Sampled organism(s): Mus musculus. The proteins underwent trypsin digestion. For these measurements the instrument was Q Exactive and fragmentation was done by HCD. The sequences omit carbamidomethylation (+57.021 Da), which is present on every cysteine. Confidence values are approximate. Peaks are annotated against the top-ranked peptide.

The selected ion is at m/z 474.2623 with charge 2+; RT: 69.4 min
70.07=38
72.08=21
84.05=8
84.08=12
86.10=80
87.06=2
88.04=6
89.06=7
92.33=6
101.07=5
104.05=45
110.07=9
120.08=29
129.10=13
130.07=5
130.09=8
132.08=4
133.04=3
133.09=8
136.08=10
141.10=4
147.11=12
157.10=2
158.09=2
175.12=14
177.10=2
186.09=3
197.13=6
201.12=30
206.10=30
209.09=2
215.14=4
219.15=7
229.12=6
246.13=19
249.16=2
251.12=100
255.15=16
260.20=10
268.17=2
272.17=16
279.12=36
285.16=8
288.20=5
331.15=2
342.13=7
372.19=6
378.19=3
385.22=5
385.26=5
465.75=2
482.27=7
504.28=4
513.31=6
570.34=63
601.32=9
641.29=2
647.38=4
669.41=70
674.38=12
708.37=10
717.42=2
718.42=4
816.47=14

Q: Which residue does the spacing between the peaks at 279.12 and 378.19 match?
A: The residue matching the gap of 99.07 is valine (V), residue mass 99.07.

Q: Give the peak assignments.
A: 175.12: y1+, 272.17: y2+, 385.26: y3+, 513.31: y4+, 570.34: y5+, 669.41: y6+, 816.47: y7+, 279.12: b2+, 378.19: b3+, 158.09: y1-NH3+, 255.15: y2-NH3+, 251.12: a2+, 465.75: precursor-NH3++, 129.10: internal VG-CO, 157.10: internal VG, 186.09: internal GQ, 285.16: internal VGQ, 70.07: immonium P, 72.08: immonium V, 84.05: immonium Q-NH3, 86.10: immonium L/I, 101.07: immonium Q, 104.05: immonium M, 120.08: immonium F

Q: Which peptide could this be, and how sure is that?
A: MFVGQIPR
Match probability: 99%

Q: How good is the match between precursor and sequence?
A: The theoretical m/z is 474.2602, which gives an error of +4.4 ppm.

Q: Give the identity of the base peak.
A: The ion observed at m/z 251.12 is a2+. It represents the first 2 residues (MF), charge 1+, minus CO.